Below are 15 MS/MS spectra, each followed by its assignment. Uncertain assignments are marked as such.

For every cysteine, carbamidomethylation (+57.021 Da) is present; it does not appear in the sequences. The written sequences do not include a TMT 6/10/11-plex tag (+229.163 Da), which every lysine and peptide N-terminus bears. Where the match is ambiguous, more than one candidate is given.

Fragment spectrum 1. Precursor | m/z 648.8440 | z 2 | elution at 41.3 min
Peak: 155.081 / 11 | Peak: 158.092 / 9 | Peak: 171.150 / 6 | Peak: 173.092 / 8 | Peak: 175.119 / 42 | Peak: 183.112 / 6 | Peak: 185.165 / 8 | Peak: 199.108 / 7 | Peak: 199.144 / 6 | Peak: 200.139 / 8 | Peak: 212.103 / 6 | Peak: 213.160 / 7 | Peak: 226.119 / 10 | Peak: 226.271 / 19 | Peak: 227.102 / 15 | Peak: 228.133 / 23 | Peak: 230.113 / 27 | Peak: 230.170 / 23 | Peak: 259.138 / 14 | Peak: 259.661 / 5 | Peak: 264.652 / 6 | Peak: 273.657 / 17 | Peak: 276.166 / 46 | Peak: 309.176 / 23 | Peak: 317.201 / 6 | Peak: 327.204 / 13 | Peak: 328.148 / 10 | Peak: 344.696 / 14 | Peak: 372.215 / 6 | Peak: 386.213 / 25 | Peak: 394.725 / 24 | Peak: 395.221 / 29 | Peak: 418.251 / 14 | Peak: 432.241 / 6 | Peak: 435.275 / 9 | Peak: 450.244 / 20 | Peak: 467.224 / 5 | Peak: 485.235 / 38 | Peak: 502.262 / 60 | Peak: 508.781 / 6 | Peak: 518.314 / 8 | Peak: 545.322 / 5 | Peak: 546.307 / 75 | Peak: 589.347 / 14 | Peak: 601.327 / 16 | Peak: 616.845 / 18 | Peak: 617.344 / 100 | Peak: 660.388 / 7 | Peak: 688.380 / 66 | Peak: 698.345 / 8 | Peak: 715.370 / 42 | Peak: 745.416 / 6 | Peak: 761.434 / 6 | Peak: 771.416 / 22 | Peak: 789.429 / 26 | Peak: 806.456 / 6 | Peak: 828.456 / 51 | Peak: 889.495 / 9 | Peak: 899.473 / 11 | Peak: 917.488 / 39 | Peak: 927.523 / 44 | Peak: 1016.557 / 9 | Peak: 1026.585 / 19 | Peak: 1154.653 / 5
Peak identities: no assignments
ID: no reliable match

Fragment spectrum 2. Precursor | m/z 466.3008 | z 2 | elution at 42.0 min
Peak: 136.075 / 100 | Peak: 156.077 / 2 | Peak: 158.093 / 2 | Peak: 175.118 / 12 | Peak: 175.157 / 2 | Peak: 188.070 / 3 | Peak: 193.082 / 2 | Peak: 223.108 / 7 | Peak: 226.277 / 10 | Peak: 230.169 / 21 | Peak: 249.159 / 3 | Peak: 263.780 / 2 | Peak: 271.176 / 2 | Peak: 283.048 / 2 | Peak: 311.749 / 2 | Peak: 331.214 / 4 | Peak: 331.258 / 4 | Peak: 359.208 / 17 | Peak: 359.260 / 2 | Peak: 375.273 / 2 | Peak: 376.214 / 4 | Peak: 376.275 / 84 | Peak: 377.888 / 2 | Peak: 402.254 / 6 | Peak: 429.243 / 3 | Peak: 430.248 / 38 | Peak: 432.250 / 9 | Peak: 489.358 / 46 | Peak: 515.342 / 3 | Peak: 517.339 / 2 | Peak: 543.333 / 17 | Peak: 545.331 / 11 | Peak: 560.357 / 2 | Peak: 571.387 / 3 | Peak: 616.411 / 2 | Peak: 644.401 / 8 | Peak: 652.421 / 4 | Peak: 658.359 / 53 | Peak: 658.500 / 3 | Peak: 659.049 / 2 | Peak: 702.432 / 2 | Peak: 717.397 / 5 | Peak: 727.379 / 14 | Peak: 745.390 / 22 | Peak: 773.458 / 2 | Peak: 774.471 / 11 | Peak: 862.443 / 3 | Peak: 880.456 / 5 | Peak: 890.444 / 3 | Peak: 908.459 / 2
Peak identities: no assignments
ID: unassigned

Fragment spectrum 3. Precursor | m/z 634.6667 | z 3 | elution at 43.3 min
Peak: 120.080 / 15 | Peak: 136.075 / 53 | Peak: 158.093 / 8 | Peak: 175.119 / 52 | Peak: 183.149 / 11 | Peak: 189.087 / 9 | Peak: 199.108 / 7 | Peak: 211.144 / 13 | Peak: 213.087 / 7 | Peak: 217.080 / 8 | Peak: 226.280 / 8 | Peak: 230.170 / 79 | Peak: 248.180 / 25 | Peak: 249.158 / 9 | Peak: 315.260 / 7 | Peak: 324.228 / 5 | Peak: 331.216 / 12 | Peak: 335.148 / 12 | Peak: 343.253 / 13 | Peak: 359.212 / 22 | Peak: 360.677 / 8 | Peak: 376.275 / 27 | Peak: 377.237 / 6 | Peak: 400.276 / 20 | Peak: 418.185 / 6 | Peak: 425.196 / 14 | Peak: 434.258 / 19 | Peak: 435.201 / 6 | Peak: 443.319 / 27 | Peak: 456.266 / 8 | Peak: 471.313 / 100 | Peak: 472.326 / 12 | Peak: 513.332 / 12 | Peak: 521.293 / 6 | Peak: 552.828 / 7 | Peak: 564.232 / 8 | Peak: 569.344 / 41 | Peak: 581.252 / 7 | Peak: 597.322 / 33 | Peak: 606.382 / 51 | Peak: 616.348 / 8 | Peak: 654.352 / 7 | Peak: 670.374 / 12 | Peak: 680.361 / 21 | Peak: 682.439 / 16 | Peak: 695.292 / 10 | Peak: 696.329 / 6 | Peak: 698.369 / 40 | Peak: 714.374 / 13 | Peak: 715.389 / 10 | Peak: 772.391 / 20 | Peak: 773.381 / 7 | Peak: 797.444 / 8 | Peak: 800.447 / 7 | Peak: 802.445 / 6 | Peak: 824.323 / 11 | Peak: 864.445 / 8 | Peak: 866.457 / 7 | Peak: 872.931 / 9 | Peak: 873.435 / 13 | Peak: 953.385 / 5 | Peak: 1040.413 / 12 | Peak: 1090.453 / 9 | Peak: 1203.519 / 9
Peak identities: 175.12: y1 | 435.20: y3 | 360.68: y5++ | 425.20: y6++ | 772.39: y12++ | 359.21: b1 | 456.27: b2 | 569.34: b3 | 682.44: b4 | 864.45: b12++ | 158.09: y1-NH3 | 1090.45: y8-NH3 | 1203.52: y9-NH3 | 331.22: a1 | 324.23: internal-PLI | 230.17: tag ion
ID: EPLILEEEREMER
Estimated confidence: 0.95
PTMs: only the fixed ones; Error: +0.8 ppm

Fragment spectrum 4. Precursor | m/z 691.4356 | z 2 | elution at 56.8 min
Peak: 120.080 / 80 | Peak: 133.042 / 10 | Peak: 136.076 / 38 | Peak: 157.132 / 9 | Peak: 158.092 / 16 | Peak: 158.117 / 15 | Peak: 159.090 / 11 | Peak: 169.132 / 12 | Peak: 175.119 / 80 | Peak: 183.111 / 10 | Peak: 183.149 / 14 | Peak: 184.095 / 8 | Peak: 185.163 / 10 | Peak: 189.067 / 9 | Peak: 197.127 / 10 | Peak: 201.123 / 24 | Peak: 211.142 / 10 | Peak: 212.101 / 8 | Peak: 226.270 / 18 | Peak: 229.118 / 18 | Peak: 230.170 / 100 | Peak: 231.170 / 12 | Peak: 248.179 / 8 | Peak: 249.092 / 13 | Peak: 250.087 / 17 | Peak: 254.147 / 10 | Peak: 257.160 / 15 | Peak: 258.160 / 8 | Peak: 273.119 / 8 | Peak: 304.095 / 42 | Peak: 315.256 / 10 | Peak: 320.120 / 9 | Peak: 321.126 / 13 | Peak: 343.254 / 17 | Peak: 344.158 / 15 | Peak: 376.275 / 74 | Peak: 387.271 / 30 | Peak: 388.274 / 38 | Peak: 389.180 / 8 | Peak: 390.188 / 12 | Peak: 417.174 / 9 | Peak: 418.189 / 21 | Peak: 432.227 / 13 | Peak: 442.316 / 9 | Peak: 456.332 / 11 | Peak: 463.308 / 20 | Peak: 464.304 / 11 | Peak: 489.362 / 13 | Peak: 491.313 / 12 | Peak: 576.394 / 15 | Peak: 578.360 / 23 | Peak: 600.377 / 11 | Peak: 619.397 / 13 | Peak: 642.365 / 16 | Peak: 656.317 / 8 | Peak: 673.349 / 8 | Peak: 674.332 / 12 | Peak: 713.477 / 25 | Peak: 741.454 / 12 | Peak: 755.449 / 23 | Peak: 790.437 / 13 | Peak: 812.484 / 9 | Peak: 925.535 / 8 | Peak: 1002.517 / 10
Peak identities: no assignments
ID: none found

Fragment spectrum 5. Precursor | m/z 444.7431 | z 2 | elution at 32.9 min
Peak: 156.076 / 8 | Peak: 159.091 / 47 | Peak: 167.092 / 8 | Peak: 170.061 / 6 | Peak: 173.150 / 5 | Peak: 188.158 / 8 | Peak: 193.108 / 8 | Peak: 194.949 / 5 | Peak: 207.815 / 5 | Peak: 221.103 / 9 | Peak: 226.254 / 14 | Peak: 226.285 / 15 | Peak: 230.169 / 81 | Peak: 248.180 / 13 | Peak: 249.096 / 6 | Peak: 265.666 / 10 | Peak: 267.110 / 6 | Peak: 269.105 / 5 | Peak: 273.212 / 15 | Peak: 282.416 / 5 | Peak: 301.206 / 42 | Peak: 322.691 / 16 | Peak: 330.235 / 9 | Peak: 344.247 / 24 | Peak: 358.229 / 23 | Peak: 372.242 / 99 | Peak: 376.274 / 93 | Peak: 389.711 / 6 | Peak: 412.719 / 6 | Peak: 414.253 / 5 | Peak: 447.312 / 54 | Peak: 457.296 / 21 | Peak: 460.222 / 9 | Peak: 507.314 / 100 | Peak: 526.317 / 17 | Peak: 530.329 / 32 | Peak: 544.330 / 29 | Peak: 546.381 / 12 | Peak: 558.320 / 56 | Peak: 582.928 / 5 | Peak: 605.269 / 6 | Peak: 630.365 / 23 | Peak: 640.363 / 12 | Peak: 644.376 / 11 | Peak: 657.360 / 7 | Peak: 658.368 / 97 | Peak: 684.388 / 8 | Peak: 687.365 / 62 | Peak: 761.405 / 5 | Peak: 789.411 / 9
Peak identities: no assignments
ID: no reliable match

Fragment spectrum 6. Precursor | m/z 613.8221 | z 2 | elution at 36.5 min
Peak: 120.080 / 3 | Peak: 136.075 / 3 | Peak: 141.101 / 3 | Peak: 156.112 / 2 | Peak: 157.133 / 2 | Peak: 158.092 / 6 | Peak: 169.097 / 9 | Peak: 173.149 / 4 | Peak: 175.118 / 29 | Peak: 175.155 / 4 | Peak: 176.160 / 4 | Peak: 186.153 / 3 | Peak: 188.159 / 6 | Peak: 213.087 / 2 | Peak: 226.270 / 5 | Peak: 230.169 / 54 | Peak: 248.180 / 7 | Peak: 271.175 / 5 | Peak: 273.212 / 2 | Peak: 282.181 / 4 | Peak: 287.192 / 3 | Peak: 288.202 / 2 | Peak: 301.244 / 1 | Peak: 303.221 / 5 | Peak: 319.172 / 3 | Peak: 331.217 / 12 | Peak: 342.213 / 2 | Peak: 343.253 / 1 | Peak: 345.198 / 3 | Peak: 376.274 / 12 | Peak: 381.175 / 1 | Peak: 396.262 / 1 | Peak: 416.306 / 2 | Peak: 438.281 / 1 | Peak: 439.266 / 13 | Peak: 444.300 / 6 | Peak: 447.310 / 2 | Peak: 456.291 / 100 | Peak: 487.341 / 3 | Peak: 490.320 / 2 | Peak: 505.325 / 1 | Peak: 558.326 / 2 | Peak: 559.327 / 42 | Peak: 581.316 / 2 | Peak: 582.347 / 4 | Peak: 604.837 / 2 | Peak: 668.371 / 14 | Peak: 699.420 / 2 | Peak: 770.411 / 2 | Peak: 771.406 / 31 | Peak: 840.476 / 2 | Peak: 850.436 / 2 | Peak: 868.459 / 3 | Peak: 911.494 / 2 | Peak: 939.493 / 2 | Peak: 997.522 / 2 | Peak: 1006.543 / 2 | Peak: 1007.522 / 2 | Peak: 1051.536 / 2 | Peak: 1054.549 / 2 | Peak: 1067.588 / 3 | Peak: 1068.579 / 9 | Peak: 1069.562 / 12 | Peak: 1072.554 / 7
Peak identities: no assignments
ID: no reliable match

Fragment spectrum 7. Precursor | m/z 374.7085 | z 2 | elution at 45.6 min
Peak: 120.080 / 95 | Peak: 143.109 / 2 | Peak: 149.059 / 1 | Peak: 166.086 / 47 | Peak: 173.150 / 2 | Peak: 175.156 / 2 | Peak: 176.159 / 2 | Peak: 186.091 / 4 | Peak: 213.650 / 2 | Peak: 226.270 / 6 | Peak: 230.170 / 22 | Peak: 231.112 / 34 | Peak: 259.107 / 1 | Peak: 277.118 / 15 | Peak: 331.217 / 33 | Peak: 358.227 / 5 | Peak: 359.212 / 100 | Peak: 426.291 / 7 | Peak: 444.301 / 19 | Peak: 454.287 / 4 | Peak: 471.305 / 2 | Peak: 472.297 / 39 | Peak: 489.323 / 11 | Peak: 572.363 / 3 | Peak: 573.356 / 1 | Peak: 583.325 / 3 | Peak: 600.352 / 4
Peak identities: no assignments
ID: unknown

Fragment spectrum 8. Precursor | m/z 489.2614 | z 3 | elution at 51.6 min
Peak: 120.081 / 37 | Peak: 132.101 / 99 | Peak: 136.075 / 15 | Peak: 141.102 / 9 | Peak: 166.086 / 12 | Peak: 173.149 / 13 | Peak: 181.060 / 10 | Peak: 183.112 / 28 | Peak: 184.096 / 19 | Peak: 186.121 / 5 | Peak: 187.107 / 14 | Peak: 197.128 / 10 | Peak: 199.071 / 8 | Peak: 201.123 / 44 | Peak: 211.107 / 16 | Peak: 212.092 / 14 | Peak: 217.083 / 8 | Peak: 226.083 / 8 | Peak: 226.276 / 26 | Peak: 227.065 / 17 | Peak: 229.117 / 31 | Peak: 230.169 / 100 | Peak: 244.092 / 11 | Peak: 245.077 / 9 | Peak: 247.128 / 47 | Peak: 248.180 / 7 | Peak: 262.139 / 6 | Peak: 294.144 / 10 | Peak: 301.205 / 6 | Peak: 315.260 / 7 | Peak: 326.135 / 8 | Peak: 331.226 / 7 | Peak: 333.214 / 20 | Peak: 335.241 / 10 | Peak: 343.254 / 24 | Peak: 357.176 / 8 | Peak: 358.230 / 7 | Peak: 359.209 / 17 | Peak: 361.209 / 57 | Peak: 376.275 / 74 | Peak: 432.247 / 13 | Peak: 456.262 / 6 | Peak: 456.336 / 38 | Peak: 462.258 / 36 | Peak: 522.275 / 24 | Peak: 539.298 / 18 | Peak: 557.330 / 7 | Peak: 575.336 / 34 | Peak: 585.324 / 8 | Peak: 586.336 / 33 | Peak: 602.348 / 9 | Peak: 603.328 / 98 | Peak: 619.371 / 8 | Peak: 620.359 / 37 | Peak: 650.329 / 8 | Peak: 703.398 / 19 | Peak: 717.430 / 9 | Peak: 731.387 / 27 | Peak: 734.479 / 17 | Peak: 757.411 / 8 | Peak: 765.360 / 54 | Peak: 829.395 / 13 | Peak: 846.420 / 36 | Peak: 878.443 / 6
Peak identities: no assignments
ID: no peptide assigned

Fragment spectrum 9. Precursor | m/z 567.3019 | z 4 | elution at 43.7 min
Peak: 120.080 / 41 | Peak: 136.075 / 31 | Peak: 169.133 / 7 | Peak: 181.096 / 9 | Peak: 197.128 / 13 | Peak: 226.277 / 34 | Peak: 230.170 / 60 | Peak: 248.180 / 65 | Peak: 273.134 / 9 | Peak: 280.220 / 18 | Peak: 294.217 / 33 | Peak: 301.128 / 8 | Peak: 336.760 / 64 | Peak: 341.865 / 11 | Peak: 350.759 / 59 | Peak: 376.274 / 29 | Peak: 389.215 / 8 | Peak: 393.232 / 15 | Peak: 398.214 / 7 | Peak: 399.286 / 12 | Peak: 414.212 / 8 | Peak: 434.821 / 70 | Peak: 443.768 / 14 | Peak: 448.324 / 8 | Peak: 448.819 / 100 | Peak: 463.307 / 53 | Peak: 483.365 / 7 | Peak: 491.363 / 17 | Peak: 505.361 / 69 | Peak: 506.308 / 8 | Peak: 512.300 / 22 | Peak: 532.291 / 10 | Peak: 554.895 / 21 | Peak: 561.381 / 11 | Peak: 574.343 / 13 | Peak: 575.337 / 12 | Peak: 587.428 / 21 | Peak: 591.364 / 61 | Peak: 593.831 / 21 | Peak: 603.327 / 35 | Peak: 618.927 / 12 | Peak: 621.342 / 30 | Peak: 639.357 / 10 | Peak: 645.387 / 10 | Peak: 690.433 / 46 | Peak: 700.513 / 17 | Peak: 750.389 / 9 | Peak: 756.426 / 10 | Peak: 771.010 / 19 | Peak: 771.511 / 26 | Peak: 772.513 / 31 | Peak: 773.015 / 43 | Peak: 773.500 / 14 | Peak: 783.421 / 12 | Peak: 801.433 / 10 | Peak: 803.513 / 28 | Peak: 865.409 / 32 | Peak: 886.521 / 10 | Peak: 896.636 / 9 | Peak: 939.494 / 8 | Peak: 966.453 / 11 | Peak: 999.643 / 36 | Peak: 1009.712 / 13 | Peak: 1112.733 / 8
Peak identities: no assignments
ID: no peptide assigned

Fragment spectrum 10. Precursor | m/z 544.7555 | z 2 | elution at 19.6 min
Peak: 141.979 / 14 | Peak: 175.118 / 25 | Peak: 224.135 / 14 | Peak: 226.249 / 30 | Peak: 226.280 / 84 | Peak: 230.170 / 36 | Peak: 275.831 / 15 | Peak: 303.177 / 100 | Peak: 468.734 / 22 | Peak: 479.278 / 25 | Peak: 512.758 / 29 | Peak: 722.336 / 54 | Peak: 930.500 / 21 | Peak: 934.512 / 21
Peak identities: no assignments
ID: unknown

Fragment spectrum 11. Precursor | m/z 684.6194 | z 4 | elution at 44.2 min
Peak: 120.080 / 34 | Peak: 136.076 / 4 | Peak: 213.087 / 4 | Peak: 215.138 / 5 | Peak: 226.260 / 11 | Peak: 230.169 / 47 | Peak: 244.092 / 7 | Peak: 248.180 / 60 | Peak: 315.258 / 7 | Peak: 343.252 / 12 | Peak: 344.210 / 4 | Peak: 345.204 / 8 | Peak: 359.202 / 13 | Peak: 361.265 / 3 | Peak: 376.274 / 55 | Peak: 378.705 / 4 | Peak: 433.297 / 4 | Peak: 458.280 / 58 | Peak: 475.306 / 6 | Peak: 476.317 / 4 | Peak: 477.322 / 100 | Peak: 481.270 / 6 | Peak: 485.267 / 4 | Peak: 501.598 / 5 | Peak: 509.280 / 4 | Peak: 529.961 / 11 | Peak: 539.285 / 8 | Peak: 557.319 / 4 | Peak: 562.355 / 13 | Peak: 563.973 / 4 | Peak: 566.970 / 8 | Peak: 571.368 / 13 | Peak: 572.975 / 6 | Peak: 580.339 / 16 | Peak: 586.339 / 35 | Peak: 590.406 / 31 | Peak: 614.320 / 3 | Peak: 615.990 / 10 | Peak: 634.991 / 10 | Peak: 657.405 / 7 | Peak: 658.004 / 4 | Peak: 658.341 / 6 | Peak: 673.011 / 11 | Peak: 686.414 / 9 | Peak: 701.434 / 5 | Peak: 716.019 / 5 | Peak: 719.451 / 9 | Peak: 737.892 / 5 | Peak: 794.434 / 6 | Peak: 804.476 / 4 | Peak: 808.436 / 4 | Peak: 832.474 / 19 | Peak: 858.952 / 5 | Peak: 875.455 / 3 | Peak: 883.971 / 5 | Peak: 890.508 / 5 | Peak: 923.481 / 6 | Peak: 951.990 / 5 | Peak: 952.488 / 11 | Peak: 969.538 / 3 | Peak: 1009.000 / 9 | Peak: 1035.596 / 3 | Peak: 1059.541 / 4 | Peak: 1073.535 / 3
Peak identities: no assignments
ID: not identified

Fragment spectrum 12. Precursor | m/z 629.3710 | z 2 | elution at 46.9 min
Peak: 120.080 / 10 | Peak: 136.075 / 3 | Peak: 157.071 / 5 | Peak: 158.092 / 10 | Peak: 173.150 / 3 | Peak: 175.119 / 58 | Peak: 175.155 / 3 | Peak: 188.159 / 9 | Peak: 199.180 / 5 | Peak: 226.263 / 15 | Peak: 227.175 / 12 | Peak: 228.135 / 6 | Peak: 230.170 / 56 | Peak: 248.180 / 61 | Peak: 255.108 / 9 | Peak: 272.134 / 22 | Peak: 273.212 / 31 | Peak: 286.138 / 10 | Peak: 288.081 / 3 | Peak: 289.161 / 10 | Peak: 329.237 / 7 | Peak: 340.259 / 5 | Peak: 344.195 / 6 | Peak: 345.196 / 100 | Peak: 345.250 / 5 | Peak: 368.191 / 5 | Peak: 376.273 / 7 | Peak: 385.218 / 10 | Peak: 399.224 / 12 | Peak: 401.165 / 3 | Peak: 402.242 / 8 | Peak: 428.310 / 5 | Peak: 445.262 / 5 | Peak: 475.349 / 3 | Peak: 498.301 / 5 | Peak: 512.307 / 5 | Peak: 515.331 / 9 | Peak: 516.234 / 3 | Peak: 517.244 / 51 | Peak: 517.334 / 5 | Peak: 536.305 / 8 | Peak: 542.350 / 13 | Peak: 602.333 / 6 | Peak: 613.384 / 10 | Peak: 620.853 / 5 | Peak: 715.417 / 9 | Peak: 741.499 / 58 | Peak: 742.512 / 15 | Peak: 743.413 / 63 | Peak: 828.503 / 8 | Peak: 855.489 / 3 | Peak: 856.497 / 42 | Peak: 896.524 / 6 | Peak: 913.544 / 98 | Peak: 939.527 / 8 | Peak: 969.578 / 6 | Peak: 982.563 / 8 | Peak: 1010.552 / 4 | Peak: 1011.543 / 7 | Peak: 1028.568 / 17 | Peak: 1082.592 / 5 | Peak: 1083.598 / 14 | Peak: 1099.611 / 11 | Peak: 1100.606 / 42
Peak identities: 175.12: y1 | 289.16: y2 | 402.24: y3 | 515.33: y4 | 913.54: y8 | 345.20: b1 | 743.41: b5 | 856.50: b6 | 969.58: b7 | 158.09: y1-NH3 | 272.13: y2-NH3 | 385.22: y3-NH3 | 498.30: y4-NH3 | 896.52: y8-NH3 | 715.42: a5 | 828.50: a6 | 620.85: parent-NH3++ | 199.18: internal-LL-CO | 227.18: internal-LL | 228.14: internal-LN | 399.22: internal-EGLV | 230.17: tag ion
ID: DEGLVLLNR
Estimated confidence: 0.75

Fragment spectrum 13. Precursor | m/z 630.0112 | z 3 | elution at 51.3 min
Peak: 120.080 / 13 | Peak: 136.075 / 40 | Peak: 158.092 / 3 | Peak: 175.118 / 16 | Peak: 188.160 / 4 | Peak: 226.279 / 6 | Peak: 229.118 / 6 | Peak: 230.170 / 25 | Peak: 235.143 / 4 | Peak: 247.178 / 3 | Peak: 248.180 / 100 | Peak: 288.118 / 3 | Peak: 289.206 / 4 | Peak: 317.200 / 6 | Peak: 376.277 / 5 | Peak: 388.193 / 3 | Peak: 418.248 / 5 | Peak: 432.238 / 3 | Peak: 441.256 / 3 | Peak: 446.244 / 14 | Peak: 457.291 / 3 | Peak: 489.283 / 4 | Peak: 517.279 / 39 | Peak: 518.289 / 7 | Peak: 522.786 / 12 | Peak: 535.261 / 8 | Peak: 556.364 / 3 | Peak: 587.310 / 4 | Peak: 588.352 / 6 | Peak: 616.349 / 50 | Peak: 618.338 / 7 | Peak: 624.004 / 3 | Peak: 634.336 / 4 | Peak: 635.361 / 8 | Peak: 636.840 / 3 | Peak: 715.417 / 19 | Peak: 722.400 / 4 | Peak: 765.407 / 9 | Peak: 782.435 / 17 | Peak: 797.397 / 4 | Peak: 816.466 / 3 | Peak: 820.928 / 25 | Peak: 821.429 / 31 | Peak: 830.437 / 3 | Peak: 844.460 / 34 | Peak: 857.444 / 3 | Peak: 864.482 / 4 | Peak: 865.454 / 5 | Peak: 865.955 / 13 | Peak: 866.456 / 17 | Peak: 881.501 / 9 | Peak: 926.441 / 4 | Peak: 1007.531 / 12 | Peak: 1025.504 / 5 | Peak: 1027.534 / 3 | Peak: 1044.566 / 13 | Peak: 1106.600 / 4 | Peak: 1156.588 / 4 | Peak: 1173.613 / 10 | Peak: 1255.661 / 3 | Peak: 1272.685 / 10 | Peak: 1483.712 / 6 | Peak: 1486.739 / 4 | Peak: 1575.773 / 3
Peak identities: no assignments
ID: unidentified

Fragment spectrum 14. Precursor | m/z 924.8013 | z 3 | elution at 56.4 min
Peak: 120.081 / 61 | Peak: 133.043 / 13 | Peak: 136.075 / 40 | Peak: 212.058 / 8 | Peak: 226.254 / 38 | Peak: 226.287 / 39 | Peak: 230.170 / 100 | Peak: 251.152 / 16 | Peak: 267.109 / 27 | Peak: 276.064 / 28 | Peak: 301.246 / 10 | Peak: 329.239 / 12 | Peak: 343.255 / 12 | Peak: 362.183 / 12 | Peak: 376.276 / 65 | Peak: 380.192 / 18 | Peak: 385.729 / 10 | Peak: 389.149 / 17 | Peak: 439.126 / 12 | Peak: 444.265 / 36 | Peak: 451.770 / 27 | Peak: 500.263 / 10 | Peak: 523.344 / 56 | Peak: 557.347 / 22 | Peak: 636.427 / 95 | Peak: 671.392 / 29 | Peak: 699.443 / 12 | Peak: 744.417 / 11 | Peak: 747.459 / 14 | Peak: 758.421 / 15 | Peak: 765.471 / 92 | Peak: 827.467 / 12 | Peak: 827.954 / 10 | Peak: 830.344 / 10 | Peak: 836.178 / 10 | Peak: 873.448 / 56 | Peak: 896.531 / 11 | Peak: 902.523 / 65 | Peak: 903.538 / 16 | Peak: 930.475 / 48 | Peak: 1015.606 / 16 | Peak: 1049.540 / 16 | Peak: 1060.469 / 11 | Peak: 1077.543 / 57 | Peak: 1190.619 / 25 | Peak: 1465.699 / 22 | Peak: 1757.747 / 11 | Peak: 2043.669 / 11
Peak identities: no assignments
ID: unidentified

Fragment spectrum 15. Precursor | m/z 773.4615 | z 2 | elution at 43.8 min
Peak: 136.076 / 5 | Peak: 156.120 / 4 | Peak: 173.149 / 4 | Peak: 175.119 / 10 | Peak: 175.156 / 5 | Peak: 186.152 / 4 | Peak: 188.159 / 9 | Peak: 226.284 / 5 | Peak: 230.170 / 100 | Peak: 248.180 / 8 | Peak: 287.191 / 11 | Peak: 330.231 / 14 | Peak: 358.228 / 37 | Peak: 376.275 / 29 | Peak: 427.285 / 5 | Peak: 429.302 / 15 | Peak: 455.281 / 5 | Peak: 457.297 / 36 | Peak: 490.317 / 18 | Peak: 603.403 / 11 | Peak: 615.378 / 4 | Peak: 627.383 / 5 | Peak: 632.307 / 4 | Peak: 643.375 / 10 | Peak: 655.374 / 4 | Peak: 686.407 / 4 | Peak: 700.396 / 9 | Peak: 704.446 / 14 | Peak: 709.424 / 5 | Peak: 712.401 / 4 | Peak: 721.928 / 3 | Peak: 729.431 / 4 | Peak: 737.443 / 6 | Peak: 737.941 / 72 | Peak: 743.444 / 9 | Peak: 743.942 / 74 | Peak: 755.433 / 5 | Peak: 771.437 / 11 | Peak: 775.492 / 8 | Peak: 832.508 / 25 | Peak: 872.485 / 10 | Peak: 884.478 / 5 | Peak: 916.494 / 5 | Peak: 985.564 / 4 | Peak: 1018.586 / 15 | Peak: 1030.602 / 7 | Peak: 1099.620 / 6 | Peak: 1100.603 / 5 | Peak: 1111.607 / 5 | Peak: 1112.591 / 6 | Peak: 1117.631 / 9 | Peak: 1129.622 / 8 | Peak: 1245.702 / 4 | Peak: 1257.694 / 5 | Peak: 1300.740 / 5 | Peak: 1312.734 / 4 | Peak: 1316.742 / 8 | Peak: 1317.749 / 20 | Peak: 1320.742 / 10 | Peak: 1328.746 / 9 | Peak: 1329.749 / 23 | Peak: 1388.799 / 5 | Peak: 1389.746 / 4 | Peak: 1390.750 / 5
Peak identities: 376.28: y1 | 490.32: y2 | 603.40: y3 | 358.23: b2 | 872.49: b6 | 330.23: a2 | 230.17: tag ion
ID: AGCIQLALNK
Estimated confidence: 0.75

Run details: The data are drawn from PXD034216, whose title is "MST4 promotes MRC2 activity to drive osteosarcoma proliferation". Biological source: Homo sapiens. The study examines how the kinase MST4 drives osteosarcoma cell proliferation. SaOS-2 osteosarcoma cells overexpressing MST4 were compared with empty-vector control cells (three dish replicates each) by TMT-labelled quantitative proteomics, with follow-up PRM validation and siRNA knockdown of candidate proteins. Experimental condition: strain: SaOS-2; material: osteosarcoma cells; tmt mix: MST4 overexpression and empty vector control, three replicates each. Enzyme: trypsin. Spectra were recorded on Orbitrap Fusion using HCD fragmentation.